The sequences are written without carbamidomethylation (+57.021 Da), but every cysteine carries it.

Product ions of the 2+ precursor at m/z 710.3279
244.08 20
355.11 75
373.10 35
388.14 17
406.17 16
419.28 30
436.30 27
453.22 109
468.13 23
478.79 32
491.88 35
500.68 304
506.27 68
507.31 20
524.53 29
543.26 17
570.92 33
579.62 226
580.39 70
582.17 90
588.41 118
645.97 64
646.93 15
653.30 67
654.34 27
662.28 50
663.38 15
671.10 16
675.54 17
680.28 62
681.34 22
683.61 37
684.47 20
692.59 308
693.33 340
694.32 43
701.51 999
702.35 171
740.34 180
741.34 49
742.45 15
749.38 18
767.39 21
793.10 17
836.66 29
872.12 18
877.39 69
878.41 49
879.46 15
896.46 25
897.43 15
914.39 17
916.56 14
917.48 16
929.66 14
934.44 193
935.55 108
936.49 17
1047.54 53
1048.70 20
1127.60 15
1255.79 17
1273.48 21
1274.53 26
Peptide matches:
#1 EDQLGHSFSGSQK (confidence 99%)
PTMs: none
Calculated monoisotopic mass: 1418.6426 Da
Cleavages seen: 9 of 12
Fragment matches:
b3-H2O	355.11
b3	373.10
y4	419.28
b4-H2O	468.13
y5	506.27
y5 isotope	507.31
b5	543.26
y11++	588.41
y12++	645.97
y6	653.30
y6 isotope	654.34
b6-H2O	662.28
b6-H2O isotope	663.38
b6	680.28
b6 isotope	681.34
p-H2O++	701.51
y7	740.34
y7 isotope	741.34
b7	767.39
y8	877.39
y8 isotope	878.41
b8-H2O	896.46
b8	914.39
y9	934.44
y9 isotope	935.55
y10	1047.54
y10 isotope	1048.70

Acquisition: Species: Trypanosoma brucei brucei TREU927. Sample conditions: strain: TREU927; material: affinity-purified mitoribosomal small subunit assembly intermediate. The proteins underwent trypsin digestion. Spectrometer: LTQ Orbitrap Elite. Expect fragment mass errors of up to 0.5 m/z.